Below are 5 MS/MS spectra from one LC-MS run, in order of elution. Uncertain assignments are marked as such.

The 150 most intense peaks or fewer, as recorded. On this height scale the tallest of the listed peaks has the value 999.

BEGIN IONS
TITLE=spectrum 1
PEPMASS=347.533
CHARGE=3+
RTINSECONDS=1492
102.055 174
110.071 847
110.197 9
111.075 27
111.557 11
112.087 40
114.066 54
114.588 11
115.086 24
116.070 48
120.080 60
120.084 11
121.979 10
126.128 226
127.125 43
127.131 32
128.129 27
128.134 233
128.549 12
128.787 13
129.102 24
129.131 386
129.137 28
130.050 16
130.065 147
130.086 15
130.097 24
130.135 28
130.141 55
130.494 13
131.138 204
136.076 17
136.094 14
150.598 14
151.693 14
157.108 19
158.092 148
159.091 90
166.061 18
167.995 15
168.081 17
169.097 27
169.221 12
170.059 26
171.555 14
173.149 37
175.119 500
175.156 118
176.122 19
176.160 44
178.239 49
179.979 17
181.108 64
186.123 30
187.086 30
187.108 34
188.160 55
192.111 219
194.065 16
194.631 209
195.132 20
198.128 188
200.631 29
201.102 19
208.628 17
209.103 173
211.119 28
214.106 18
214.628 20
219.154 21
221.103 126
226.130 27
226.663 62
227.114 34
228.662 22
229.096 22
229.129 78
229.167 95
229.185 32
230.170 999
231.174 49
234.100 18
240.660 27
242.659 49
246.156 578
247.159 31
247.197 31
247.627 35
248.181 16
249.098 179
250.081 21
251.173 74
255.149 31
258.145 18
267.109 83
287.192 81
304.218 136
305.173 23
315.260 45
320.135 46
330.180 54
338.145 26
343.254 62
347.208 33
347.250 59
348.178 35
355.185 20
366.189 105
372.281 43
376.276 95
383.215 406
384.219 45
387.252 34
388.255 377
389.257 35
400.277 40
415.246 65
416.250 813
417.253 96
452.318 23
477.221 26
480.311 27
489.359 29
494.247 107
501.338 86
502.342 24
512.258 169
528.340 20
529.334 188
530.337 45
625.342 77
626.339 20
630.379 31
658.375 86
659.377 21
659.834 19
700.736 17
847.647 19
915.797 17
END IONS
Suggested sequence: no confident match

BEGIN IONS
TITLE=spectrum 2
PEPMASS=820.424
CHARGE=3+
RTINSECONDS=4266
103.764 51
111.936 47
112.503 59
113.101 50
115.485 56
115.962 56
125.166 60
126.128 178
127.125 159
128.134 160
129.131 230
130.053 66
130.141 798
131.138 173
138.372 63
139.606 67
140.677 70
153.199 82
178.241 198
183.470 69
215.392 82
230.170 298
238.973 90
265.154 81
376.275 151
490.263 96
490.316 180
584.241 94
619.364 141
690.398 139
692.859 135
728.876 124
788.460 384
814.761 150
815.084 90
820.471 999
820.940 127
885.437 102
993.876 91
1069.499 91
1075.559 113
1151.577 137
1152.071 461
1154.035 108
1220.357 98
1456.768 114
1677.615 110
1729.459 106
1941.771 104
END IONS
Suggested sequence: no reliable match

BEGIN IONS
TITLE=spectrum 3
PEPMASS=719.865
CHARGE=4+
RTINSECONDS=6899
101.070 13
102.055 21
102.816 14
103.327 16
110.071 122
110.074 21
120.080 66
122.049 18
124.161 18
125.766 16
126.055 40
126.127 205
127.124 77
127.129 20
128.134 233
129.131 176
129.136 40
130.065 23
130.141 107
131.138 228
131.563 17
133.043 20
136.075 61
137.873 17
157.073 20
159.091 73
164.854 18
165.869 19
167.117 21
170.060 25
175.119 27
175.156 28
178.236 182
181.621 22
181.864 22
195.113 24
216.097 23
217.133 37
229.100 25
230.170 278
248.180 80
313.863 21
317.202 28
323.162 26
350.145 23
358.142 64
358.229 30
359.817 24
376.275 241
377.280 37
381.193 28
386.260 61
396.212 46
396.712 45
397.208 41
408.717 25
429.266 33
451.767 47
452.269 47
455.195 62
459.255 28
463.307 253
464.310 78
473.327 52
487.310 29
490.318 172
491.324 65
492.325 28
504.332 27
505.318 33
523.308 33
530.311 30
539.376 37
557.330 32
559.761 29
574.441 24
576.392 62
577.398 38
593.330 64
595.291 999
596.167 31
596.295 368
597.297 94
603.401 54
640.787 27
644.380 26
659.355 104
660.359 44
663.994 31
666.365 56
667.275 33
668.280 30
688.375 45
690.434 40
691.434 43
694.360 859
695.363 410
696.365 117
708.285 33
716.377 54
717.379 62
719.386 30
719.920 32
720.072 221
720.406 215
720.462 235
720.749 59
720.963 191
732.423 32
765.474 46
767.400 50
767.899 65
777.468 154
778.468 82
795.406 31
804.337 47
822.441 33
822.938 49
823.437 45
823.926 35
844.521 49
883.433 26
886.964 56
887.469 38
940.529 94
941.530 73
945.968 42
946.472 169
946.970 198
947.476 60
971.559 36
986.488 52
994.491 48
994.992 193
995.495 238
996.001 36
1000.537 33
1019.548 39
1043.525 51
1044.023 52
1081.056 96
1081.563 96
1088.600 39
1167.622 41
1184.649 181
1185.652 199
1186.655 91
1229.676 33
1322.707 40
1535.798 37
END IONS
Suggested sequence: unassigned

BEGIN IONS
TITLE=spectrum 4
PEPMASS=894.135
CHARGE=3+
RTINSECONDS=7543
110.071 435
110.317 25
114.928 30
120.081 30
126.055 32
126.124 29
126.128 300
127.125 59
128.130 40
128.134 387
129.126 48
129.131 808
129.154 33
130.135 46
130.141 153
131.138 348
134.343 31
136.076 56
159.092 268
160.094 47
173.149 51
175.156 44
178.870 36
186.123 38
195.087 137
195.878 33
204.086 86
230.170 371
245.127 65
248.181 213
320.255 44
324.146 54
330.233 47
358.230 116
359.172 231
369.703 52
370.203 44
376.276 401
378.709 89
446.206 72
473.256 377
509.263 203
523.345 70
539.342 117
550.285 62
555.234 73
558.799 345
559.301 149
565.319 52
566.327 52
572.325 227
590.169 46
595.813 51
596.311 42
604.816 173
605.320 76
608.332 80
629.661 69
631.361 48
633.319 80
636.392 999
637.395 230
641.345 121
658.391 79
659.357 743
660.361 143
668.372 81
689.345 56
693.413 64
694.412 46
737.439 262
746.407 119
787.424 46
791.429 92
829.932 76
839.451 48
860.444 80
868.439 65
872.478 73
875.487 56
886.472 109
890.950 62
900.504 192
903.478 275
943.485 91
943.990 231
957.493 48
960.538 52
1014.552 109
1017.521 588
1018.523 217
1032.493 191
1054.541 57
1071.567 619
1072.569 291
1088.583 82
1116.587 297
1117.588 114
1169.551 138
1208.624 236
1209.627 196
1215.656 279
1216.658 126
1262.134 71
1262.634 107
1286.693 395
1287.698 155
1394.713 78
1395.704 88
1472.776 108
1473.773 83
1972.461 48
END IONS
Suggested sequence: unidentified

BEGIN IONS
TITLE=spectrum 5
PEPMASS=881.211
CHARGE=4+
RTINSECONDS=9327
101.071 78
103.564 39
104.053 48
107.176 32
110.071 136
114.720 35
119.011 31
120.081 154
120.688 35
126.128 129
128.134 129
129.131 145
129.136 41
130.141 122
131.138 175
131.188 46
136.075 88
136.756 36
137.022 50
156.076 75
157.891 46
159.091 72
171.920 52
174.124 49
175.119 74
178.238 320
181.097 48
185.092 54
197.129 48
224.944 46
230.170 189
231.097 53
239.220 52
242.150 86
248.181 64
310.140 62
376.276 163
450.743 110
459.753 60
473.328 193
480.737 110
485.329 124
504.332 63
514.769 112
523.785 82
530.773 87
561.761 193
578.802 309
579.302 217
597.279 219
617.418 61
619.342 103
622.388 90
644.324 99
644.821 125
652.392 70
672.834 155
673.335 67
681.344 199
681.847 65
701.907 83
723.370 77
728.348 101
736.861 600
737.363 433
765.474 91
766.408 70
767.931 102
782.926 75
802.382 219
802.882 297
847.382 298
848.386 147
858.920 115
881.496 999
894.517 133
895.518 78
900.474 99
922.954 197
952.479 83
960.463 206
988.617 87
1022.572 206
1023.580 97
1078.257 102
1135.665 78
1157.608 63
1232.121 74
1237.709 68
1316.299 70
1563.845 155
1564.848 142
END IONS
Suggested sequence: none found

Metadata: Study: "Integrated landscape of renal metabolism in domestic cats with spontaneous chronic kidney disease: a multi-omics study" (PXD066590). Organism of origin: Felis catus. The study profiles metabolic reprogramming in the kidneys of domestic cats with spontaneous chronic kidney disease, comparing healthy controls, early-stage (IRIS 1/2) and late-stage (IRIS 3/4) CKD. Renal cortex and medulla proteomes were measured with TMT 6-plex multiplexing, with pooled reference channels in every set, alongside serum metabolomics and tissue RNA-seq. Recorded for this sample: material: kidney medulla. Enzyme: trypsin. What were the spectra measured on? Orbitrap Fusion Lumos.